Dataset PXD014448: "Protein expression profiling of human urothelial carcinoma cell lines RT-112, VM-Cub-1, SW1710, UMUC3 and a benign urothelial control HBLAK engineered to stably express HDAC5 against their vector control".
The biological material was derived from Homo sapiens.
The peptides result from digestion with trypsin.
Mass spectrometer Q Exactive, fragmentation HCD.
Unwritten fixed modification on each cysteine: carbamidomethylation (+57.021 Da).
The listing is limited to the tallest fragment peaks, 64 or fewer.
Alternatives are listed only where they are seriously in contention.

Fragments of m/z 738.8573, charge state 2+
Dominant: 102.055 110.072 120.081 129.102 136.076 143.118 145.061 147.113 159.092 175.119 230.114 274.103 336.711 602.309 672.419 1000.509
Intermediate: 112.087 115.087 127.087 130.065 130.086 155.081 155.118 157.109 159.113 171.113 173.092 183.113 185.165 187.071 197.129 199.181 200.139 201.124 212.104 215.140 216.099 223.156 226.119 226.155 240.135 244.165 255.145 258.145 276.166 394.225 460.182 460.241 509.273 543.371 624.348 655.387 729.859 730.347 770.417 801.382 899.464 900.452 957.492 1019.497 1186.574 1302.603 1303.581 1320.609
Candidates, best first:
#1 SGEWTEDEVLRR (99%)
Share of listed intensity explained: 43%
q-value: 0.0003
Protein match: Calcyphosin (CAPS, Q13938)
Residues: 218-229
Taxon: Homo sapiens
Residues the ladder does not order: S1-G2, T5-E6, V9-R11
Assignments: 175.119 (y1), 159.092 (Imm-W), 602.309 (y9^2+), 1000.509 (y8-NH3), 102.055 (Imm-E), 274.103 (b3), 145.061 (b2), 672.419 (y5), 112.087 (Imm-R-NH3), 899.464 (y7-NH3), 770.417 (y6-NH3), 509.273 (y8^2+), 730.347 (parent-NH3^2+), 729.859 (parent-H2O^2+), 394.225 (y6^2+), 1302.603 (b11), 1186.574 (y9-NH3), 460.182 (b4), 543.371 (y4), 655.387 (y5-NH3), 157.109 (y1-H2O)